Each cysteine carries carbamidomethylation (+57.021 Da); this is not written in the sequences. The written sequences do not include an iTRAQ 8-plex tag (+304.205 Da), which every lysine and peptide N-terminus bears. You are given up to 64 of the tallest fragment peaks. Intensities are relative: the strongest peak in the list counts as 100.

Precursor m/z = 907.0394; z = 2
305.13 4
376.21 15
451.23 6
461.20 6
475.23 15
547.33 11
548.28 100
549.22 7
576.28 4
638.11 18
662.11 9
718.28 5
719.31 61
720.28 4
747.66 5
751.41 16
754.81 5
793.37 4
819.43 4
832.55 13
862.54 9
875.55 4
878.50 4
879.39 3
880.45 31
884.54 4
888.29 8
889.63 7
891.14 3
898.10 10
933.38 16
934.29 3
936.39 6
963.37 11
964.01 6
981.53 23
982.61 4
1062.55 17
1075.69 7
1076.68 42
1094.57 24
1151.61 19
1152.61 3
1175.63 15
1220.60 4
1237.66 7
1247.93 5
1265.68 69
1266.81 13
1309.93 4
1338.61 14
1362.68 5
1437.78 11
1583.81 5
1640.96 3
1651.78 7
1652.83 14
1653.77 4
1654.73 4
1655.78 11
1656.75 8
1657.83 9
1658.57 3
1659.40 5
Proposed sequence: AVYLETIGNPK
Certainty: secure, 99%
Competing matches: none close
PTMs: only the fixed ones; Molecular formula: C69[13C]14H137N19[15N]2O23; Precursor mass error: +2.0 ppm; Explained intensity: 73%; Source protein: Homocysteine/cysteine synthase (MET17, P06106); Residues: 150-160
Peak annotations: b1 (376.21), y1 (451.23), b2 (475.23), y2 (548.28), y2 iso1 (549.22), y4 (719.31), y4 iso1 (720.28), b4 (751.41), y5 (832.55), b5-H2O (862.54), b5 (880.45), p-H2O^2 (898.10), y6 (933.38), y6 iso1 (934.29), b6-H2O (963.37), b6 (981.53), b6 iso1 (982.61), y7 (1062.55), b7-H2O (1076.68), b7 (1094.57), b8 (1151.61), b8 iso1 (1152.61), y8 (1175.63), a9 (1237.66), b9 (1265.68), b9 iso1 (1266.81), y9 (1338.61), b10 (1362.68), y10 (1437.78)

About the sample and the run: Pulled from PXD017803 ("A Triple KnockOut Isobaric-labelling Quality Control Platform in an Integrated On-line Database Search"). The sample analysed here came from Saccharomyces cerevisiae. Digestion protease: trypsin. Precursors were fragmented using CID. Expect fragment mass errors of up to 0.5 m/z.